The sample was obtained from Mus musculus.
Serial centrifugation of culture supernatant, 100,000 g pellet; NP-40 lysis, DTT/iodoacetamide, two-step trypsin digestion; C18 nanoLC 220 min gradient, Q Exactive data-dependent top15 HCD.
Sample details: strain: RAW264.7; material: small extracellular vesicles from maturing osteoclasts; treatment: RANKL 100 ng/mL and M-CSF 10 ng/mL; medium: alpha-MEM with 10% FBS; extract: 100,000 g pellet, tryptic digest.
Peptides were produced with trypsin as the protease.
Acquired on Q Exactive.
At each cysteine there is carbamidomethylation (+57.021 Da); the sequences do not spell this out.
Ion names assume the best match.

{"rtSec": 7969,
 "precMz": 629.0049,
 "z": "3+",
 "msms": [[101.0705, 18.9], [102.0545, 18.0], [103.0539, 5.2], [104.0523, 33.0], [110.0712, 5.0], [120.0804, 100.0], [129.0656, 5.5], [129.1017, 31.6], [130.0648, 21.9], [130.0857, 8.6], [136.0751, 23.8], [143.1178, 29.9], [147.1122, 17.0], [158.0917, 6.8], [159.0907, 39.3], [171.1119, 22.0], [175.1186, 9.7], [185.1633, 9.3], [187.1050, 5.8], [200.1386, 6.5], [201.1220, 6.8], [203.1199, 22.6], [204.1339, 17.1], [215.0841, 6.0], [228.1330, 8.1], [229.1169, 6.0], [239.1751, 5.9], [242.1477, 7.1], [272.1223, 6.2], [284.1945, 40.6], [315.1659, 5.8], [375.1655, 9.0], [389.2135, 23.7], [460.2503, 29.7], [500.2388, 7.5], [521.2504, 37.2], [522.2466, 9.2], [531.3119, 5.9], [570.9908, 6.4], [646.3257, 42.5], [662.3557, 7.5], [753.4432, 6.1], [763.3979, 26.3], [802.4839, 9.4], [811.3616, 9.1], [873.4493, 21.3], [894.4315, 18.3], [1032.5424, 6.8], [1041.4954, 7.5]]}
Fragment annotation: 646.3257 (y6), 284.1945 (b3), 159.0907 (Imm-W), 104.0523 (Imm-M), 129.1017 (y1-H2O), 143.1178 (a2), 460.2503 (y5), 389.2135 (y4), 171.1119 (b2), 873.4493 (y8), 101.0705 (Imm-Q), 204.1339 (y2), 147.1122 (y1), 130.0857 (y1-NH3), 228.1330 (NI internal), 200.1386 (NI-CO internal), 272.1223 (GDV internal), 187.1050 (y2-NH3), 315.1659 (y3-NH3), 129.0656 (AG internal)
Peptide: GLLVAGMGDVVNIWAGQGK (0.90)
Modifications: none | Elemental formula: C84H137N23O24S | Calculated monoisotopic mass: 1883.9928 Da | Error: +0.1 ppm | Cleavages seen: 8 of 18 | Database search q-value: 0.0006 | Protein: WD repeat-containing protein 46 (Wdr46, Q9Z0H1) | Protein's organism: Mus musculus | Measured neutral mass: 1883.993 Da | Order taken from the database: G1-L2, V4-V11, N12-I13, G16-Q17